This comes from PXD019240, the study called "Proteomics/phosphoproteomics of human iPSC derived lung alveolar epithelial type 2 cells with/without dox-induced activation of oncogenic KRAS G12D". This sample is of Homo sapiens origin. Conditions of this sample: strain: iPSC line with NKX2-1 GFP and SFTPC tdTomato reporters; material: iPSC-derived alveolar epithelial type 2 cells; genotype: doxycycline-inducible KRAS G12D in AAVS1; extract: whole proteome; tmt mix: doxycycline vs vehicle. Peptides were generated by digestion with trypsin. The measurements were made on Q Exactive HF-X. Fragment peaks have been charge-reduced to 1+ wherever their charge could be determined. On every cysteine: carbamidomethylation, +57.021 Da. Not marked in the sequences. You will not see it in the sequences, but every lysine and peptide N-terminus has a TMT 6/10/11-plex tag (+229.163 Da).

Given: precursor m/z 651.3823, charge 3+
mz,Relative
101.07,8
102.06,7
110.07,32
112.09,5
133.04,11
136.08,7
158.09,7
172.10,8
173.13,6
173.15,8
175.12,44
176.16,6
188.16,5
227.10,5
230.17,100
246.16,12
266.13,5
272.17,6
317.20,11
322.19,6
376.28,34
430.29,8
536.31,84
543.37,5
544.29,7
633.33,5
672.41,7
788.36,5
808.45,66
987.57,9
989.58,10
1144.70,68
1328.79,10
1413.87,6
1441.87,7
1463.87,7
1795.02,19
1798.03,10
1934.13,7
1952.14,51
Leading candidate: SILEKDPSIHQAR
Confidence: secure, 99%
PTMs: only the fixed ones; Calculated monoisotopic mass: 1951.1257 Da; Intensity explained: 63%; Cleavages seen: 9 of 12; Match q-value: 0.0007; From protein: Tetratricopeptide repeat protein 1 (TTC1, Q99614); Location: 214-226; Species: Homo sapiens; Neutral mass: 1951.125 Da; Order not fixed by the main ion series: K5-D6, P7-S8, H10-Q11
Peaks accounted for: Q immonium = 101.07; E immonium = 102.06; H immonium = 110.07; R-NH3 immonium = 112.09; y1-NH3+ = 158.09; y1+ = 175.12; tag ion = 230.17; y2+ = 246.16; b1+ = 317.20; b2+ = 430.29; b3+ = 543.37; b4+ = 672.41; y7+ = 808.45; b6+ = 1144.70; b8+ = 1328.79; a9+ = 1413.87; b9+ = 1441.87; precursor+ = 1952.14